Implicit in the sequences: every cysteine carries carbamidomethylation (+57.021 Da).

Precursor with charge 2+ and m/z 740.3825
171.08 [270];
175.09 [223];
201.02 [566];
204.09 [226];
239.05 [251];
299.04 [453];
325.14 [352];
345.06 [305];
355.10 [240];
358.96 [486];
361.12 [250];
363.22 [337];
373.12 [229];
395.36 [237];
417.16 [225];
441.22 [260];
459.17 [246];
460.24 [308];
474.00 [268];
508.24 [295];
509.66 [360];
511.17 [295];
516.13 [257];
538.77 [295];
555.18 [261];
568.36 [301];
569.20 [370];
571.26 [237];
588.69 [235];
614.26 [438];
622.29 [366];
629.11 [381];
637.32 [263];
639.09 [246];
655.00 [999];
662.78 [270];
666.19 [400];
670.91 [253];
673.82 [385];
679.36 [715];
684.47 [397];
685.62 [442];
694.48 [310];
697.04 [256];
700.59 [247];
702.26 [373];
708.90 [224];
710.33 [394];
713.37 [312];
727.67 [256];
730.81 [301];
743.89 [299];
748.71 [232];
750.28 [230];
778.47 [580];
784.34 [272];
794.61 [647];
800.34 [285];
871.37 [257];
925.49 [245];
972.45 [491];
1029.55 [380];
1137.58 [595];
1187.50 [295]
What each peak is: 204.09 (y2 +GK), 622.29 (y6), 679.36 (y7 +G), 778.47 (y8 +V), 925.49 (y9 +F), 1137.58 (y11 +PD), 569.20 (y11^2), 555.18 (b5), 702.26 (b6 +F), 508.24 (y5-NH3), 325.14 (b3-H2O), 784.34 (b7-NH3), 201.02 (a2)
ID: EVNPDFVGPHALGK, 90%
PTMs: none
Calculated monoisotopic mass: 1478.7518 Da
Mass error: -0.9 ppm
Intensity explained: 24%
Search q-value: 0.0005
Protein: Fumarate reductase iron-sulfur subunit (Tery_3726, Q10Y92)
Neutral mass: 1478.750 Da
Residues whose order the peaks leave open: E1-N3, P4-D5, P9-L12, G13-K14

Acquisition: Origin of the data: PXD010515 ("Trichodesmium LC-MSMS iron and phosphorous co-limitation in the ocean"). Derived from Trichodesmium erythraeum IMS101. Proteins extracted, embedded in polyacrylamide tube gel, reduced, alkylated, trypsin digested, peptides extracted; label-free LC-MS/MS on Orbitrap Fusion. Sample conditions: strain: IMS101. Proteins were proteolysed with trypsin. Note that the instrument was Orbitrap Fusion. Fragment tolerance: 0.5 m/z.